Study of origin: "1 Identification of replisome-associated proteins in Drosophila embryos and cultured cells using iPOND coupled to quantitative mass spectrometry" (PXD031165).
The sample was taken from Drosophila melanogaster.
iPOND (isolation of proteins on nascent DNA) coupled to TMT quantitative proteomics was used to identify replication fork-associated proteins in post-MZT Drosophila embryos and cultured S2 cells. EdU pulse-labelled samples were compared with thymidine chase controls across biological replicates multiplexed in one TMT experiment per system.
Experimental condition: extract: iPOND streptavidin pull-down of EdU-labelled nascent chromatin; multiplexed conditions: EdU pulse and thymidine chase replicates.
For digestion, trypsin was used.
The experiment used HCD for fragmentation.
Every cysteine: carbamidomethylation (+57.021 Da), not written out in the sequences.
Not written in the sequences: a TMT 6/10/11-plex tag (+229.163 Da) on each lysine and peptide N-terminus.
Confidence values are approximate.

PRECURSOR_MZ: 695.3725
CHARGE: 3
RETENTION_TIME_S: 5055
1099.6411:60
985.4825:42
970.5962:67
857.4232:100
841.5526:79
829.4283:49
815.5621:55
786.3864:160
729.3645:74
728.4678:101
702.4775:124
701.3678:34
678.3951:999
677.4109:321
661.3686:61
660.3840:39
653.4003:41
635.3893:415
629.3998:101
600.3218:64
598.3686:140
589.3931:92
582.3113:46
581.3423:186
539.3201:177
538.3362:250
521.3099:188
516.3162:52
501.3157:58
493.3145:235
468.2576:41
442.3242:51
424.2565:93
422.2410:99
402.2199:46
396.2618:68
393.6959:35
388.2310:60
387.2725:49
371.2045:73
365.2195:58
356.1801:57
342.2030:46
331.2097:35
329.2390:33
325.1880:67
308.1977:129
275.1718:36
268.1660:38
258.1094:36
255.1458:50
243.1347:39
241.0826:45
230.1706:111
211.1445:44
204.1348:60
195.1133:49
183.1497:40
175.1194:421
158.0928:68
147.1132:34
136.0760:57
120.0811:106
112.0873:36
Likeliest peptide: DGPTEGAQEELVLEVLR (confident, 99%)
Modified residues: only the fixed ones | Molecular formula: C87[13C]4H151N22[15N]O32 | Error: -2.1 ppm | Share of listed intensity explained: 27% | Cleavages seen: 13 of 16 | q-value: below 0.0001
Identified fragments: [(112.09, "R-17 immonium"), (158.09, "y1-17"), (175.12, "y1"), (230.17, "cleaved tag"), (258.11, "int EGA"), (342.20, "int ELV"), (387.27, "y3"), (402.22, "b2"), (516.32, "y4"), (582.31, "b4-18"), (600.32, "b4"), (629.40, "y5"), (701.37, "a5"), (728.47, "y6"), (729.36, "b5"), (786.39, "b6"), (829.43, "a7"), (841.55, "y7"), (857.42, "b7"), (970.60, "y8"), (985.48, "b8"), (1099.64, "y9")]